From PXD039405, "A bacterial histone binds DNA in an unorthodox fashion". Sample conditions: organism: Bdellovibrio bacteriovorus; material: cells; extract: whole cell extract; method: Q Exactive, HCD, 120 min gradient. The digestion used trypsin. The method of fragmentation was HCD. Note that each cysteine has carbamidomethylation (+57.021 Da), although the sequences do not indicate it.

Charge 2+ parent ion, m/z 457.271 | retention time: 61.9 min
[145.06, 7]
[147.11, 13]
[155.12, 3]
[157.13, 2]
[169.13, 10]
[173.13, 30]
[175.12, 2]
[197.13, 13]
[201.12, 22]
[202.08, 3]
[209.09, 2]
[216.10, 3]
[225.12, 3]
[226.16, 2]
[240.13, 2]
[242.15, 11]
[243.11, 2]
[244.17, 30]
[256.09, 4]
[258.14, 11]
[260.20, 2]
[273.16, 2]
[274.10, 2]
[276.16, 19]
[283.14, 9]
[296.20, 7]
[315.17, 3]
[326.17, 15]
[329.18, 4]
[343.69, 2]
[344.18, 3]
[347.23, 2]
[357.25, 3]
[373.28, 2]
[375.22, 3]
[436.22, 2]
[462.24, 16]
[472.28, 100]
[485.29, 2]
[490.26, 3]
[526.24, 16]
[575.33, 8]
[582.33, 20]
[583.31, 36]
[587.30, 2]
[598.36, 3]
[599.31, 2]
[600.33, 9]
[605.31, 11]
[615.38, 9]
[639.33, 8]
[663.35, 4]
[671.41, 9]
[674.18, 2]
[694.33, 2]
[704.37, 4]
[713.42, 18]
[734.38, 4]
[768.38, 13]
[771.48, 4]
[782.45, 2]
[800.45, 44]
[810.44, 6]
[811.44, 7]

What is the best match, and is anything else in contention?
* LSIQPVEK: 99%

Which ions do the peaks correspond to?
y1 147.11, internal PV-CO 169.13, a2 173.13, internal PV 197.13, b2 201.12, internal IQ 242.15, y2-H2O 258.14, y2 276.16, b3-H2O 296.20, internal PVE 326.17, internal SIQ 329.18, y3 375.22, y4 472.28, y5-H2O 582.33, y5-NH3 583.31, y5 600.33, y6 713.42, y7 800.45

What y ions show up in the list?
y1, y2, y3, y4, y5, y6 and y7.

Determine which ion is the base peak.
The annotation at m/z 472.28 is y4, which stands for the last 4 residues (PVEK), charge 1+.